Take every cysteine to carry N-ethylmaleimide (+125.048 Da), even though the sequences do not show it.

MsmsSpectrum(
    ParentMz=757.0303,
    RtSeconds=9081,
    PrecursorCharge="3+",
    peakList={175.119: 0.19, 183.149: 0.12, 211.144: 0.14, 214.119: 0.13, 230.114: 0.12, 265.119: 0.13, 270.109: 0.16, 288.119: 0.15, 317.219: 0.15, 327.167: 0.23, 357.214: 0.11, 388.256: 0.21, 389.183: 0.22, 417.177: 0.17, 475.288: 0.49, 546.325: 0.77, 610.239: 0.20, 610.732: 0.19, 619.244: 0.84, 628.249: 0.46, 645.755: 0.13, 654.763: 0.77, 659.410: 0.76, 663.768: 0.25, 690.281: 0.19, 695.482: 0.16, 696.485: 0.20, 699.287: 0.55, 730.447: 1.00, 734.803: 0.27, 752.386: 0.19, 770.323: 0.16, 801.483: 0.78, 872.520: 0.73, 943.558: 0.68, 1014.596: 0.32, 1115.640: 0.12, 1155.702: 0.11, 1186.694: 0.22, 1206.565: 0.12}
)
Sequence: EGTFSENNM(+15.99)QTAAAAALASAAVK, probability 99%
Modified residues: oxidation on M9; Precursor error: -0.1 ppm; Matched intensity: 53%; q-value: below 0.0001; Protein's organism: Drosophila melanogaster; Neutral mass: 2268.069 Da
Fragment annotation: internal-AAA at 214.119; internal-QT at 230.114; b3-H2O at 270.109; b3 at 288.119; y3 at 317.219; y8-NH3^2 at 357.214; y4 at 388.256; b4-H2O at 417.177; y5 at 475.288; y6 at 546.325; y7 at 659.410; y8 at 730.447; y9 at 801.483; y10 at 872.520; y11 at 943.558; y12 at 1014.596; y13 at 1115.640

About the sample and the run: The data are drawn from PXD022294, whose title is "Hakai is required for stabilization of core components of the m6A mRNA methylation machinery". The biological source of the sample is Drosophila melanogaster. Conditions of this sample: strain: S2R+; material: cells; genotype: control knockdown (lacZ dsRNA). The protease here was trypsin. The spectra come from Q Exactive Plus, and fragmentation was by HCD.